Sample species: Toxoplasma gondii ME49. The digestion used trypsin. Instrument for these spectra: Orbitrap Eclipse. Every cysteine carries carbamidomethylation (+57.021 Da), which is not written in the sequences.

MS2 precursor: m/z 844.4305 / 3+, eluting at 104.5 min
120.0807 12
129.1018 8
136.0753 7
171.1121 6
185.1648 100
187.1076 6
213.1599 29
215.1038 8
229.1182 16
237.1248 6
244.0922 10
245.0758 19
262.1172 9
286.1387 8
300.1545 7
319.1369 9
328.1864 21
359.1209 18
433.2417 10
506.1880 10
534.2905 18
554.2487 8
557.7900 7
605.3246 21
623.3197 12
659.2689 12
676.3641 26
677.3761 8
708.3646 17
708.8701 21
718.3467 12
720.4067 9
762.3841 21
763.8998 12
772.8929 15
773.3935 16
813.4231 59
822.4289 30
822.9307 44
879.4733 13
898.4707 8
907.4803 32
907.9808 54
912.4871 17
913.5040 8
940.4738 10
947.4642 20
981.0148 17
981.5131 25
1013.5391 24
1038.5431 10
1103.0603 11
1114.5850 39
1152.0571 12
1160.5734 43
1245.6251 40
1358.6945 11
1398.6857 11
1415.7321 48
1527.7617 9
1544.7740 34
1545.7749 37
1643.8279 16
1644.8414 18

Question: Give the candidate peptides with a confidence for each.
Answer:
1. VIDENFGLVEGLMTTVHAATGTQK	confident

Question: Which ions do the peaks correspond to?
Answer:
ion	m/z
immonium F	120.0807
y1-H2O	129.1018
internal-GL	171.1121
a2	185.1648
b2	213.1599
internal-ID	229.1182
internal-EN	244.0922
internal-DE	245.0758
internal-NF	262.1172
internal-VEG	286.1387
internal-EGL	300.1545
b3	328.1864
internal-DEN	359.1209
y4	433.2417
internal-DENF	506.1880
y5	534.2905
b5-NH3	554.2487
y11^2	557.7900
y6	605.3246
y12^2	623.3197
y7	676.3641
y14^2	708.3646
y14^2 iso1	708.8701
b6	718.3467
y15^2	772.8929
y15^2 iso1	773.3935
y8	813.4231
y16^2	822.4289
y16^2 iso1	822.9307
y18-H2O^2	898.4707
y18^2	907.4803
y18^2 iso1	907.9808
y9	912.4871
y19^2	981.0148
y19^2 iso1	981.5131
y10	1013.5391
y11	1114.5850
y12	1245.6251
y13	1358.6945
y14	1415.7321
y15-NH3	1527.7617
y15	1544.7740
y15 iso1	1545.7749
y16	1643.8279
y16 iso1	1644.8414

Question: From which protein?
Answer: Glyceraldehyde-3-phosphate dehydrogenase GAPDH2 (GAPDH2, A0A125YM60), residues 809 to 832.

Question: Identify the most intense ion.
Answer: The identity of the m/z 185.1648 peak is a2: the first 2 residues (VI), charge 1+, minus CO.

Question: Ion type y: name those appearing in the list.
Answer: y4, y5, y6, y7, y8, y9, y10, y11, y12, y13, y14, y15, y16, y18 and y19.

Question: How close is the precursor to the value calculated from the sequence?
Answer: Theoretical m/z 844.4319; mass error -1.6 ppm.